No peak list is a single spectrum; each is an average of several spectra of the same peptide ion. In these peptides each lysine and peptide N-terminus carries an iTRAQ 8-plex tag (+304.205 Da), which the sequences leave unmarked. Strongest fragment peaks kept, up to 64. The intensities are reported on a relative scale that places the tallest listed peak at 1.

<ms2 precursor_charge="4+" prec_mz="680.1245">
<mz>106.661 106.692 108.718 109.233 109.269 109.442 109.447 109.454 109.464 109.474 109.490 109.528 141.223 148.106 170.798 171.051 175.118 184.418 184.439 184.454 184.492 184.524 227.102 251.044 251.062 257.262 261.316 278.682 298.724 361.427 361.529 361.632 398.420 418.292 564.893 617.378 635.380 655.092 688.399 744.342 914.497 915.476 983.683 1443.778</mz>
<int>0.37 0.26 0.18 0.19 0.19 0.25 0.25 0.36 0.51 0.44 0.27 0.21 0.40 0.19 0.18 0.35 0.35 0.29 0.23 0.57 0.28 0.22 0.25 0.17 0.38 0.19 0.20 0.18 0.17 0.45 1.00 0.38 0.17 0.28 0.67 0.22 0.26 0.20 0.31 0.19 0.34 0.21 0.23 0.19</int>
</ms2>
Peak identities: 175.118 is y1; 914.497 is y8; 688.399 is y6; 418.292 is b1; 617.378 is y5; 1443.778 is y13
Putative IDs:
* LSEITPLSELLDSTPEAVETLR, 90%
Chemical formula: C112[13C]7H201N28[15N]O42; Explained intensity: 13%; Bond coverage: 6 of 21; Protein's organism: Arabidopsis thaliana; Stretches of unproven order: S2-E9, L10-T14, P15-E16, V18-L21

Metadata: Species of origin: Arabidopsis thaliana. The technique used to fragment the peptides was HCD.